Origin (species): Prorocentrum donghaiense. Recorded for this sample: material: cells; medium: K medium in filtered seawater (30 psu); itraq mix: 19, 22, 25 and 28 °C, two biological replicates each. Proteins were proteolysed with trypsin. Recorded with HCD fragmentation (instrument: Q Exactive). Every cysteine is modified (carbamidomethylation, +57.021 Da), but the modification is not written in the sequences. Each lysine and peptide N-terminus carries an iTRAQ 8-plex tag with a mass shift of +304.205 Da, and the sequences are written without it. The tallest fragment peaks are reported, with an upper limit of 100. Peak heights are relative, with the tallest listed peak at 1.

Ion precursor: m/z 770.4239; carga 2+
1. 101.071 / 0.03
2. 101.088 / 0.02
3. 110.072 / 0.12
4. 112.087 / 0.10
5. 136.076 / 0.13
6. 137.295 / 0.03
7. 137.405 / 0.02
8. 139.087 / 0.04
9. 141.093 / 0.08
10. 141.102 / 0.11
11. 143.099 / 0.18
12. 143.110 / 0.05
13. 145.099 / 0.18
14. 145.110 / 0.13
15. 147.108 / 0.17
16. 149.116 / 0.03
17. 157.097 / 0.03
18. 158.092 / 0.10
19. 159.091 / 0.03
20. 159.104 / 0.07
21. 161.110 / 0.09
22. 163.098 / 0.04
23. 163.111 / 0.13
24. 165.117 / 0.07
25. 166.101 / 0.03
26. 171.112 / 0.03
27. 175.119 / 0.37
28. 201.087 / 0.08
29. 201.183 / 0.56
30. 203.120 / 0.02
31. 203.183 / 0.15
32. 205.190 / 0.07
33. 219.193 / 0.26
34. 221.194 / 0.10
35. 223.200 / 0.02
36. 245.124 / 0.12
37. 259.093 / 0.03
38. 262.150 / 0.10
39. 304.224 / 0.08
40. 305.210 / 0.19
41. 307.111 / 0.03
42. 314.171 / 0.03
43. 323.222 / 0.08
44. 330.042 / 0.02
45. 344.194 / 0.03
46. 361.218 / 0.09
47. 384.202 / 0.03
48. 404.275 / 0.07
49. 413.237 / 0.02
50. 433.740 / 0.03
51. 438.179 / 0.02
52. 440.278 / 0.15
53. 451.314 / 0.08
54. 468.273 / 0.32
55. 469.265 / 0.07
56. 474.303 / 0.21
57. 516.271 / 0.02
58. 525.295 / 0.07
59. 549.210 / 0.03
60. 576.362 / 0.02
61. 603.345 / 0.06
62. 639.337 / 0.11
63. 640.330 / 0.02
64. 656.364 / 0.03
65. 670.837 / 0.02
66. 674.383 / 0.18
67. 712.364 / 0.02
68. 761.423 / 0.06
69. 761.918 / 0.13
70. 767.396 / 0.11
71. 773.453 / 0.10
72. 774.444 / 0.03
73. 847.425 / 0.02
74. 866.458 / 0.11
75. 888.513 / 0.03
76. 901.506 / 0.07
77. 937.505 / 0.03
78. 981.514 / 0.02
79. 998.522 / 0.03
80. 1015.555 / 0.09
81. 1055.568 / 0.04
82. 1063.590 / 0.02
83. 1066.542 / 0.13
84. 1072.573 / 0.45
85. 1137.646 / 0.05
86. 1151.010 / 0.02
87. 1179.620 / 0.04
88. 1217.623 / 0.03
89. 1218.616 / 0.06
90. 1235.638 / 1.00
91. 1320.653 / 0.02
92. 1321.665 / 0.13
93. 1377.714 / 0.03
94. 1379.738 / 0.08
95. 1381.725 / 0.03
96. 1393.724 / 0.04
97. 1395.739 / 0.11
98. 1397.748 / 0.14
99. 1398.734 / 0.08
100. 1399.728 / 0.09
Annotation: 175.119 is y1 +R | 262.150 is y2 +S | 361.218 is y3 +V | 474.303 is y4 +L | 603.345 is y5 +E | 674.383 is y6 +A | 773.453 is y7 +V | 901.506 is y8 +Q | 1015.555 is y9 +N | 1072.573 is y10 +G | 468.273 is b1 +Y | 525.295 is b2 +G | 639.337 is b3 +N | 767.396 is b4 +Q | 866.458 is b5 +V | 937.505 is b6 +A | 1066.542 is b7 +E | 1179.620 is b8 +L | 158.092 is y1-17 | 245.124 is y2-17 | 344.194 is y3-17 | 656.364 is y6-18 | 998.522 is y9-17 | 440.278 is a1 | 761.423 is p-18^2 | 761.918 is p-17^2 | 314.171 is internal AEL | 413.237 is internal VAEL | 101.071 is imm. Q | 112.087 is imm. R-17 | 136.076 is imm. Y | 305.210 is tag ion
Leading candidate: YGNQVAELVSR (confidence 99%)
Formula: C60[13C]7H110N19[15N]O21
Calculated mass: 1538.8360 Da
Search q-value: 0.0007
Neutral mass: 1538.833 Da